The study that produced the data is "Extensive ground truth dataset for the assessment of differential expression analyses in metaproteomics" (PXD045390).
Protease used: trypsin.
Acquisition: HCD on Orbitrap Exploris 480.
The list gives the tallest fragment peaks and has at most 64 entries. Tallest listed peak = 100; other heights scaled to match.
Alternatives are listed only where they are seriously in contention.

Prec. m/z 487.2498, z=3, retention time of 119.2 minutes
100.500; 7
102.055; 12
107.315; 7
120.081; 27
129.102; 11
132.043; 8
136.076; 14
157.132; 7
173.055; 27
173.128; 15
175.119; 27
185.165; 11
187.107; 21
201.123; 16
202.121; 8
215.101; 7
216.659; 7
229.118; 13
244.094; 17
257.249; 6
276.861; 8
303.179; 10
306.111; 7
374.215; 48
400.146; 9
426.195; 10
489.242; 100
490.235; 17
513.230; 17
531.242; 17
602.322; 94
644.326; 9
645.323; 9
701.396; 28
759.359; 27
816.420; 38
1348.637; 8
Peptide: DGASSLLDVLDAQR (99%)
PTMs: none
Theoretical neutral mass: 1458.7314 Da
Matched intensity: 75%
Precursor neutral mass: 1458.728 Da
Order taken from the database: D1-G2, S4-L6
Peak labels: y4 at 489.242 | y5 at 602.322 | y3 at 374.215 | y7 at 816.420 | y6 at 701.396 | b8 at 759.359 | b2 at 173.055 | y1 at 175.119 | internal DV-CO at 187.107 | b6 at 531.242 | b3 at 244.094 | b6-H2O at 513.230 | internal SL at 201.123 | internal SL-CO at 173.128 | internal LD at 229.118 | y2 at 303.179 | b7 at 644.326 | b5-H2O at 400.146 | internal DV at 215.101